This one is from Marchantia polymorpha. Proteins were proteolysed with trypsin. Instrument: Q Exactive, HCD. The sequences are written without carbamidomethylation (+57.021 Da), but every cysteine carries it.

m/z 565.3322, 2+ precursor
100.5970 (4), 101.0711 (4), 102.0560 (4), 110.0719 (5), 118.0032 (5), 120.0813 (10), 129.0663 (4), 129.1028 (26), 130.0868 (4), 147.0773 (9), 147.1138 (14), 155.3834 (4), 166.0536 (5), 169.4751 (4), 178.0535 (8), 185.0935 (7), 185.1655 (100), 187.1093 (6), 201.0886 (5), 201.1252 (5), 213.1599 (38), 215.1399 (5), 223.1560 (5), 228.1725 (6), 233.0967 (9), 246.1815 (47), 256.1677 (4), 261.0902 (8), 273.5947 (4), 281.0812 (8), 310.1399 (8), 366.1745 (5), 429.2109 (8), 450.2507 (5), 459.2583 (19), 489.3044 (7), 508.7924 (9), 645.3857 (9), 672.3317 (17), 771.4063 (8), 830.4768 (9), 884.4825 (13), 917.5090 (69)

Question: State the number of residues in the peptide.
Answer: A total of 12 residues.

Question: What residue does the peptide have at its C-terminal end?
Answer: That is lysine (K).

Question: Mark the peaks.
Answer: internal-GA-CO 101.0711, internal-GA 129.0663, y1-H2O 129.1028, y1-NH3 130.0868, y1 147.1138, a2 185.1655, internal-VS 187.1093, b2 213.1599, y2-H2O 228.1725, y2 246.1815, y10-H2O++ 450.2507, y10++ 459.2583, y4 489.3044, y11++ 508.7924, y9 830.4768, b10 884.4825, y10 917.5090

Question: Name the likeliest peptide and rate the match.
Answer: {"LVSGGAGVKDVK": 0.99}

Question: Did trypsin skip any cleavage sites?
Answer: The chain stayed uncut after K9, which makes 1.

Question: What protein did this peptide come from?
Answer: D-3-phosphoglycerate dehydrogenase (AXG93_1333s1150, A0A176WQX5), residues 430 to 441.

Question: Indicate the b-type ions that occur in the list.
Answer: b2 and b10.

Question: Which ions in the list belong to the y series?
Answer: y1, y2, y4, y9, y10 and y11.